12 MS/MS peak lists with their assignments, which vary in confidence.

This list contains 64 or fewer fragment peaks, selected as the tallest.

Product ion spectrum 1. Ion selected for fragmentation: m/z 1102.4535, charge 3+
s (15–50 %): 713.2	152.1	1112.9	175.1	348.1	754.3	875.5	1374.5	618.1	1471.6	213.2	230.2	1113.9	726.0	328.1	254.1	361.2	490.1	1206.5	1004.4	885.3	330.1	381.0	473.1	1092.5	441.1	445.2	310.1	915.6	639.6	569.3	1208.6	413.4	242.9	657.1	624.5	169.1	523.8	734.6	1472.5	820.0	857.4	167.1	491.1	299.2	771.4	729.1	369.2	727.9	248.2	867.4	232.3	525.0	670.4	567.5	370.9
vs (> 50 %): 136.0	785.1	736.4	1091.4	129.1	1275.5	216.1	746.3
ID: NTTKPETIPDMEDS(ph)PPVS(ph)DSEEQQESVR
Assignment confidence: 0.55
Close rivals: NTTKPET(ph)IPDMEDSPPVS(ph)DSEEQQESVR (0.30); NTT(ph)KPETIPDMEDSPPVS(ph)DSEEQQESVR (0.10)
Source protein: Death-inducer obliterator 1 (Dido1, Q8C9B9)
Protein's organism: Mus musculus
What each peak is, taking the likeliest candidate: y9 at 1091.4, y11-H3PO4 at 1275.5, b2 at 216.1, y6 at 746.3, y1 at 175.1, b7-H2O at 754.3, y7 at 875.5, y12-H3PO4 at 1374.5, y5 at 618.1, y13-H3PO4 at 1471.6, y3 at 361.2, y4 at 490.1, y10 at 1206.5, y8 at 1004.4, b8 at 885.3, y9 13C at 1092.5, b4 at 445.2, y5 2+ at 310.1, y12 at 1472.5, b15-H3PO4 2+ at 820.0, y7-H2O or a8 at 857.4, b3-H2O at 299.2, b14-H3PO4 2+ at 771.4, b8-H2O at 867.4

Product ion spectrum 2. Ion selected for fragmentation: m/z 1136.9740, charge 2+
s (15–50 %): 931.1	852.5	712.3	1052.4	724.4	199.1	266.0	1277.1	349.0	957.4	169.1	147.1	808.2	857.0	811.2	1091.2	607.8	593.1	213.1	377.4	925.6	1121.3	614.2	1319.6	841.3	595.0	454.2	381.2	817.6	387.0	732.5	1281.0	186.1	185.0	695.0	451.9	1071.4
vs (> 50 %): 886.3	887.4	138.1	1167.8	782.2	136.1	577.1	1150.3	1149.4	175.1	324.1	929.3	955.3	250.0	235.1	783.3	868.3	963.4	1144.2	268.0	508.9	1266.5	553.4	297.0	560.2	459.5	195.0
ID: none found

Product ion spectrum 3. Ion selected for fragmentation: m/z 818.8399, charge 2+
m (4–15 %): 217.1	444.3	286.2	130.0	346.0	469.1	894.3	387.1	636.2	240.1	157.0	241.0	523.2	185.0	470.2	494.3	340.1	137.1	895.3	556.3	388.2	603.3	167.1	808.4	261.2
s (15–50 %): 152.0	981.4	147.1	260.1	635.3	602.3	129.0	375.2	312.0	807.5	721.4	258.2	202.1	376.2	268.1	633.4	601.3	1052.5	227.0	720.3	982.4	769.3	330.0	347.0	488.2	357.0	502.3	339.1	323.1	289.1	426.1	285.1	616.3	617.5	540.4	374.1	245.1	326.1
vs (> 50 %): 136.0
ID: SNSS(ph)EASSGDFLDLK
Assignment confidence: 0.95
Calculated mass: 1635.6665 Da
Error: -0.8 ppm
Source protein: Jupiter microtubule associated homolog 1 (Jpt1, P97825)
Protein's organism: Mus musculus
What each peak is: y9 at 981.4, y1 at 147.1, y2 at 260.1, y5 at 635.3, y3 at 375.2, y7 at 807.5, b2 at 202.1, y10 at 1052.5, y9 13C at 982.4, y4 at 488.2, b3 at 289.1, y8 at 894.3, y5 13C at 636.2, b2-NH3 at 185.0, y7 13C at 808.4

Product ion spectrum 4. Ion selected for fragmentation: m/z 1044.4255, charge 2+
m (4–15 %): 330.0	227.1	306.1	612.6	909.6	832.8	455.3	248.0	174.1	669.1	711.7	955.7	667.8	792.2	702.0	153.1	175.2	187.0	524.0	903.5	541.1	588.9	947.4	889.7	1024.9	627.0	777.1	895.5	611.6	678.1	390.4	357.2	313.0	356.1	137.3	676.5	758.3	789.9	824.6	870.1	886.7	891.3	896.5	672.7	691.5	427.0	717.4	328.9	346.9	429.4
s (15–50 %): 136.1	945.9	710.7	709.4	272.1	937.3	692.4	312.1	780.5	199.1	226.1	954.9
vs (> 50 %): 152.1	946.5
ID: not identified

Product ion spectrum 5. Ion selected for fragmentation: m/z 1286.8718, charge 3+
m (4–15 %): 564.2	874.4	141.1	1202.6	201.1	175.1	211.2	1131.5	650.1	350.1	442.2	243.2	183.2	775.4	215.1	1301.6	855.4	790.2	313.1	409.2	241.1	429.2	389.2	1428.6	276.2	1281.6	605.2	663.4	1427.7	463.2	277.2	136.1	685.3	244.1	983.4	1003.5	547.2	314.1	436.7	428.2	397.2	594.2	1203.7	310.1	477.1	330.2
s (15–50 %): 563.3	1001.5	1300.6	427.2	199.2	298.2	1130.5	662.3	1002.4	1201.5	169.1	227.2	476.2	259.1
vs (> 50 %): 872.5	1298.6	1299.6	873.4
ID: no reliable match

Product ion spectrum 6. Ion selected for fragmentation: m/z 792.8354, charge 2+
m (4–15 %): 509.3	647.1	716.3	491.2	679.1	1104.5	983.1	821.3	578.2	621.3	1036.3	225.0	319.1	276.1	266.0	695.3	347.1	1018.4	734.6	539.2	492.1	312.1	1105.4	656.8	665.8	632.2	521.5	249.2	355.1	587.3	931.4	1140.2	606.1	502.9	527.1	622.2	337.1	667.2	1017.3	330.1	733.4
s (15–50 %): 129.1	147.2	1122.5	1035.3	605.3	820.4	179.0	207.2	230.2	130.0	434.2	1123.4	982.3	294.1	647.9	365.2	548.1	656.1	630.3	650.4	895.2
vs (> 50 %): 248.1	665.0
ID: ASS(ph)HSSQSQGGGSVTK
Assignment confidence: 0.50
Close rivals: AS(ph)SHSSQSQGGGSVTK (0.45)
Source protein: Prelamin-A/C (Lmna, P48678)
Protein's organism: Mus musculus
What each peak is, taking the likeliest candidate: y2 at 248.1, y14-H3PO4 2+ at 665.0, y1-H2O at 129.1, y1 at 147.2, y12 at 1122.5, y11 at 1035.3, y7 at 605.3, y9 at 820.4, y4 at 434.2, y12 13C at 1123.4, b4-H3PO4 at 365.2, y6 or b11 2+ at 548.1, y13 2+ at 630.3, y8-NH3 at 716.3, y5 at 491.2, y12-H2O at 1104.5, y9 13C at 821.3, y11 13C at 1036.3, y3 at 347.1, y11-NH3 at 1018.4, b6-H3PO4 at 539.2, y12-H2O 13C at 1105.4, y7-H2O at 587.3, y10-NH3 at 931.4, y7 13C at 606.1, b7-H3PO4 at 667.2, y11-H2O at 1017.3, y3-NH3 at 330.1, y8 at 733.4

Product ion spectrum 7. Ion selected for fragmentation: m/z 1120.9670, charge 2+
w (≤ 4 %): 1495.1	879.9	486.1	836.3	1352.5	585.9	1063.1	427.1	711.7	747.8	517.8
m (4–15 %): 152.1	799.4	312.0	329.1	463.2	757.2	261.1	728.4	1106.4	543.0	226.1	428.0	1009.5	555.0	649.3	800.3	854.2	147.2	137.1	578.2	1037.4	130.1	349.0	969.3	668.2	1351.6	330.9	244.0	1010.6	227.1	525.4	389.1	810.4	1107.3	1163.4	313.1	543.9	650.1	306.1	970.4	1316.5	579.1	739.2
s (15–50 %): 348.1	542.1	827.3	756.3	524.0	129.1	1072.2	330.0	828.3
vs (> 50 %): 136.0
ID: TARPNSEAPLS(ph)GSEDADDSNK
Assignment confidence: 0.60
Close rivals: TARPNSEAPLSGS(ph)EDADDSNK (0.35)
Source protein: Eukaryotic translation initiation factor 5B (Eif5b, Q05D44)
Protein's organism: Mus musculus
What each peak is, taking the likeliest candidate: y3 at 348.1, b8 at 827.3, b7 at 756.3, y1-H2O at 129.1, precursor-H3PO4 2+ at 1072.2, y3-H2O at 330.0, b8 13C at 828.3, a8 at 799.4, b3-NH3 at 312.0, b3 at 329.1, y4 at 463.2, b7 13C at 757.2, y2 at 261.1, a7 at 728.4, y11-H3PO4 at 1106.4, a10 at 1009.5, y6 at 649.3, y1 at 147.2, y5 at 578.2, y2-NH3 at 244.0, b8-NH3 at 810.4, y11-H3PO4 13C at 1107.3, b12-H3PO4 at 1163.4, y13-H3PO4 at 1316.5, b15-H3PO4 2+ at 747.8

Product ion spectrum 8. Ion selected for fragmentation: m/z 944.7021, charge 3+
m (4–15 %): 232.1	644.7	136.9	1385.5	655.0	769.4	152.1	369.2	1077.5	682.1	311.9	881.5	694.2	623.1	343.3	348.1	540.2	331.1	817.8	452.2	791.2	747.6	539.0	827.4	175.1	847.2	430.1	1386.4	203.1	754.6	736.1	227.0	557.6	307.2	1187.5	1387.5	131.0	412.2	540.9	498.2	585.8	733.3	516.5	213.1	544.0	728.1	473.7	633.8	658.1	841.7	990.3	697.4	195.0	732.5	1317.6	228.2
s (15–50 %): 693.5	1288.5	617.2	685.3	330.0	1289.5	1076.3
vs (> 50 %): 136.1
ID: unassigned

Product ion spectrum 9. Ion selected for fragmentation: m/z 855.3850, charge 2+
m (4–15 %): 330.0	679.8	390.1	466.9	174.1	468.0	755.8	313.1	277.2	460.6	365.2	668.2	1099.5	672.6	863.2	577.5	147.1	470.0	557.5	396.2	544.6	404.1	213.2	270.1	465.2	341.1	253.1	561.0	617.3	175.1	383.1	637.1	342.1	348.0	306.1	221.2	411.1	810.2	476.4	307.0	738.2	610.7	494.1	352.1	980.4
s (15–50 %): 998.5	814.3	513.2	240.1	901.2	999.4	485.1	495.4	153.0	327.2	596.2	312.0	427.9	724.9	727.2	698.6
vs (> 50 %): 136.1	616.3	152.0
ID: GSLS(ph)SVTPSPTPENEK
Assignment confidence: 0.50
Close rivals: GSLSS(ph)VTPSPTPENEK (0.35); GS(ph)LSSVTPSPTPENEK (0.15)
Source protein: Amyloid beta precursor protein binding family B member 2 (Apbb2, Q9DBR4)
Protein's organism: Mus musculus
What each peak is, taking the likeliest candidate: y5 at 616.3, y9 at 998.5, y7 at 814.3, b6-H3PO4 at 513.2, b3-H2O at 240.1, y8 at 901.2, y9 13C at 999.4, y3 at 390.1, y10 at 1099.5, y1 at 147.1, y5 13C at 617.3, b5-H2O at 494.1, y9-H2O at 980.4

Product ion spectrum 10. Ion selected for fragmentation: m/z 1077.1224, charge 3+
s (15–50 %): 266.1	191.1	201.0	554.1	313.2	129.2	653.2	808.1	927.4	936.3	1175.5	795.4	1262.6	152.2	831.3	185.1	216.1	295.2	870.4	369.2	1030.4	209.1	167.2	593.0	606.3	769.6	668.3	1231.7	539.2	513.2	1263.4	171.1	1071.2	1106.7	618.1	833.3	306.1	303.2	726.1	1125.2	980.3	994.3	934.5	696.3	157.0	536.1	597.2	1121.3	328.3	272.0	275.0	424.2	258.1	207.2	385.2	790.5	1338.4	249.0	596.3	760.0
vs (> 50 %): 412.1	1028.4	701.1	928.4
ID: TNSDS(ph)ALHQSTMTPSQAESFTGGSQDAHQK selected as M+1
Assignment confidence: 0.40
Close rivals: TNSDSALHQSTMT(ph)PSQAESFTGGSQDAHQK selected as M+1 (0.20); TNSDSALHQSTMTPS(ph)QAESFTGGSQDAHQK selected as M+1 (0.15); TNSDSALHQS(ph)TMTPSQAESFTGGSQDAHQK selected as M+1 (0.10)
Source protein: CREB-regulated transcription coactivator 1 (Crtc1, Q68ED7)
Protein's organism: Mus musculus
What each peak is, taking the likeliest candidate: y3 at 412.1, y10 at 1028.4, y9 at 927.4, b9-H3PO4 at 936.3, y11 at 1175.5, y7-H2O or y15 2+ at 795.4, y12 at 1262.6, b2 at 216.1, y8 at 870.4, y12 13C at 1263.4, b3 at 303.2, y13 2+ at 696.3, b10 at 1121.3, y2 or a3 at 275.0, y2-NH3 at 258.1, b7 2+ at 385.2

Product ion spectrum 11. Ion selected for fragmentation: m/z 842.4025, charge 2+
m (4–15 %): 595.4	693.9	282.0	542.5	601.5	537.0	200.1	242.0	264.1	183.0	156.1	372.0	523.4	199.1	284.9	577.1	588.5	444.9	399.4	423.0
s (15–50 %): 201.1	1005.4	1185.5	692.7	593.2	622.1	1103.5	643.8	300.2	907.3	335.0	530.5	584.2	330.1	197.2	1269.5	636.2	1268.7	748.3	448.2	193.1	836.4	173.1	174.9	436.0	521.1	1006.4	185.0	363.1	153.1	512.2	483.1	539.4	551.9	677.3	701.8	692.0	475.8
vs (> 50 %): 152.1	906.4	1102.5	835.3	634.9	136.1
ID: EAVTT(ph)PVASATQSVSR
Assignment confidence: 0.95
Calculated mass: 1682.7876 Da
Error: +1.7 ppm
Source protein: Retinoblastoma-like protein 1 (Rbl1, Q64701)
Protein's organism: Mus musculus
What each peak is: y9 at 906.4, y11 at 1102.5, y8 at 835.3, b2 at 201.1, y10 at 1005.4, y12-H3PO4 at 1185.5, y13 2+ at 692.7, y12-H3PO4 2+ at 593.2, y11 13C at 1103.5, b3 at 300.2, y9 13C at 907.3, y7 at 748.3, y4 at 448.2, y8 13C at 836.4, a2 at 173.1, y1 at 174.9, y10 13C at 1006.4, y11 2+ at 551.9, y6 at 677.3, b3-H2O at 282.0, b2-H2O at 183.0

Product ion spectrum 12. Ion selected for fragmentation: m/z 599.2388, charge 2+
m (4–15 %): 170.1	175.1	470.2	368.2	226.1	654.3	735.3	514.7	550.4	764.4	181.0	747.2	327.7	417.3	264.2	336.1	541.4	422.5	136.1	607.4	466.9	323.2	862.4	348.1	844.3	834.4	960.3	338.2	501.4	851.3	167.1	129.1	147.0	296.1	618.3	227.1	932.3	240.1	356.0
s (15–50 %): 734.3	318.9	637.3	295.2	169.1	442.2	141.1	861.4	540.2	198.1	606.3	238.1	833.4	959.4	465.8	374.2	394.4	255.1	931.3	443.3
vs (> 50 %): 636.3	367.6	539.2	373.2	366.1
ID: S(ph)APPPAGPST(ph)R
Assignment confidence: 0.65
Close rivals: S(ph)APPPAGPS(ph)TR (0.35)
What each peak is, taking the likeliest candidate: y4-H3PO4 at 442.2, b2-H3PO4 at 141.1, y9-H3PO4 at 861.4, b3-H3PO4 at 238.1, y9 at 959.4, y1 at 175.1, precursor-H3PO4 2+ at 550.4, y8-H3PO4 at 764.4, b3 at 336.1, y8-H2O at 844.3, y9 13C at 960.3, y2-H2O at 338.2, y2 at 356.0

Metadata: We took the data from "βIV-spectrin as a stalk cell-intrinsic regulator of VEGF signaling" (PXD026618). The specimen is from Mus musculus. Instrument | Orbitrap Fusion Lumos. Fragment m/z values are accurate only to about 0.5.